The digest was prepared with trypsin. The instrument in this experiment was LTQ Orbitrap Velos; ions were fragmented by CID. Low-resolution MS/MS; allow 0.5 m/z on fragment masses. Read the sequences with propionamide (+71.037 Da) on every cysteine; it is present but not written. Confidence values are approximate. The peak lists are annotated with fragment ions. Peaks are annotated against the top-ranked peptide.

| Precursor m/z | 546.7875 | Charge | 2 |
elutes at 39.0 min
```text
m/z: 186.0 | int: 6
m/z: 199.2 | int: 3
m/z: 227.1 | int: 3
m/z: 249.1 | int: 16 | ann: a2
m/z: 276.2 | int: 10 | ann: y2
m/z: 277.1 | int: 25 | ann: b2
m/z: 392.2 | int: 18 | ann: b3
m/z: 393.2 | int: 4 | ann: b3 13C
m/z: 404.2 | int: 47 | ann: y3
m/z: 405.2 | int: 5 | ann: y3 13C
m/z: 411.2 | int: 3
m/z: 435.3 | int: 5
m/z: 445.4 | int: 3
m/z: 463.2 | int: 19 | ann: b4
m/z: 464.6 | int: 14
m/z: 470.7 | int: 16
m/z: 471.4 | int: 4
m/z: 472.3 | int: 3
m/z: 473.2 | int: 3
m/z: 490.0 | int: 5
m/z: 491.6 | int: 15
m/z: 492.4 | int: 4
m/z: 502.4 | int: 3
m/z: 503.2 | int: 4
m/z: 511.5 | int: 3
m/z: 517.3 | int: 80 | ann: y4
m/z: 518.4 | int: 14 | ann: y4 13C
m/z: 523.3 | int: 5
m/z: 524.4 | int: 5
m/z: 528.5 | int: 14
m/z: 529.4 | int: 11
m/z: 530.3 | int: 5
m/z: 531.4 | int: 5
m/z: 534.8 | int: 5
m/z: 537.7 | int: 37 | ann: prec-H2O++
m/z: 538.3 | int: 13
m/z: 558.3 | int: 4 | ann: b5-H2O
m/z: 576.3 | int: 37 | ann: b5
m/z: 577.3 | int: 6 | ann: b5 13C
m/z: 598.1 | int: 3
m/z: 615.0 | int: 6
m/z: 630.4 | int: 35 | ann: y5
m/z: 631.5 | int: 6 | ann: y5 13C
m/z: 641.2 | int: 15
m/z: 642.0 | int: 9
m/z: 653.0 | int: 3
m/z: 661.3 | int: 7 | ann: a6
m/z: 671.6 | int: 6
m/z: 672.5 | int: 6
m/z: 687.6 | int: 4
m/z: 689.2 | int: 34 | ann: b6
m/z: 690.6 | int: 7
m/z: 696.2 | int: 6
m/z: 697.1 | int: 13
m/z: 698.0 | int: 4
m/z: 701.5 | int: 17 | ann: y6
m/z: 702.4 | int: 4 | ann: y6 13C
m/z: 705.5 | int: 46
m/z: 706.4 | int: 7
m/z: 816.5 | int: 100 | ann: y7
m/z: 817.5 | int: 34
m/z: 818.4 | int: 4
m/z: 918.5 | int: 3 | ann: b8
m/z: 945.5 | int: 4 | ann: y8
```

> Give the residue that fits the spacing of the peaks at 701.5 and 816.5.
A residue mass of 115.0, that of aspartate (D), matches the observed gap of 115.0.

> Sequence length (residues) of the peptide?
Peptide length = 9 residues.

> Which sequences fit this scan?
FEDALIQTR
Assignment confidence: almost certain